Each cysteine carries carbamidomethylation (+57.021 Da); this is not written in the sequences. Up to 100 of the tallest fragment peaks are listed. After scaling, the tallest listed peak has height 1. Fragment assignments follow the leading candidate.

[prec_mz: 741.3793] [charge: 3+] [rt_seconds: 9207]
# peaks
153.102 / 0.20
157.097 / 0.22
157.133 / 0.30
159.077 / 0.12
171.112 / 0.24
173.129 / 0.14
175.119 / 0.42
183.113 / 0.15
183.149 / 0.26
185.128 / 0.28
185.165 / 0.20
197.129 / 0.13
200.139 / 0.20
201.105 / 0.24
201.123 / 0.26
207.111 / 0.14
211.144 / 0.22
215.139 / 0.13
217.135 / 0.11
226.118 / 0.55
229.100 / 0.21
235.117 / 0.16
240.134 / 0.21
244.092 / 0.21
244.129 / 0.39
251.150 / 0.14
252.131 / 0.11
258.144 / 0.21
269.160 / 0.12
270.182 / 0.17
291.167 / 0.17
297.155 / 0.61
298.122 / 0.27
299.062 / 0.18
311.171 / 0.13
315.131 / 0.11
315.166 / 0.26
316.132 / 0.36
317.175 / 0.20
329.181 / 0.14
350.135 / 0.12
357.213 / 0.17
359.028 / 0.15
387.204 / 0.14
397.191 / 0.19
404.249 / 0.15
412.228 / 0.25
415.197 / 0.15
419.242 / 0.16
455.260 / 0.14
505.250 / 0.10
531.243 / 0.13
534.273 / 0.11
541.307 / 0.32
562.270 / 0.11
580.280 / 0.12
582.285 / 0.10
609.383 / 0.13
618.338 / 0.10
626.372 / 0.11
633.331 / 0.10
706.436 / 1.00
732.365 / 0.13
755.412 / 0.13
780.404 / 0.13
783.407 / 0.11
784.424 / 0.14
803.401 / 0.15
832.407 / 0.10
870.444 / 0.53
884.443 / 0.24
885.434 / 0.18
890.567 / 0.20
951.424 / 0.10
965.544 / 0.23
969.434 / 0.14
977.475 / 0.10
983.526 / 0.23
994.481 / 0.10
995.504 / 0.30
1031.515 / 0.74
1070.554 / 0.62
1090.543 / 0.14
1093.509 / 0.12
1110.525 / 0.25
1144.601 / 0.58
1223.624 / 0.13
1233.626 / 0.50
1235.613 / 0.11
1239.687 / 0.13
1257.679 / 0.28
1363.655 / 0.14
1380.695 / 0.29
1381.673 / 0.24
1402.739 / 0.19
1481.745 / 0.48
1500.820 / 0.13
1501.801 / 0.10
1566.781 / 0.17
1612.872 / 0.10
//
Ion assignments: [(291.167, "y3+ +GSK"), (404.249, "y4+ +L"), (541.307, "y5+ +H"), (783.407, "y7+ +NQ"), (870.444, "y8+ +S"), (983.526, "y9+ +I"), (1070.554, "y10+ +S"), (1233.626, "y11+ +Y"), (1380.695, "y12+ +F"), (1566.781, "y14+ +SV"), (157.097, "b2+ +GV"), (244.129, "b3+ +S"), (315.166, "b4+ +A"), (1363.655, "y12-NH3+"), (226.118, "b3-H2O+"), (297.155, "b4-H2O+"), (298.122, "internal PMS-H2O"), (316.132, "internal PMS"), (562.270, "internal PMSVF")]
Match: GVSAIPMSVFYSISNQHLGSK - 99%
PTMs: none | Molecular formula: C99H156N26O30S | Error: -1.8 ppm | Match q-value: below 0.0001 | Neutral mass: 2221.116 Da
Another precursor seems to contribute: ASVIDNTFVDMLR (2+), giving b2+ 159.077, y1+ 175.119, b3+ 258.144, y3+ 419.242, y4+ 534.273, y6+ 780.404, y8+ 995.504, y9+ 1110.525

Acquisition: The sample under study is from Schistosoma mansoni. Experimental condition: material: male posterior third (back end); time: adult, 45 days after mouse infection; sex: male. Protein digestion was performed with trypsin.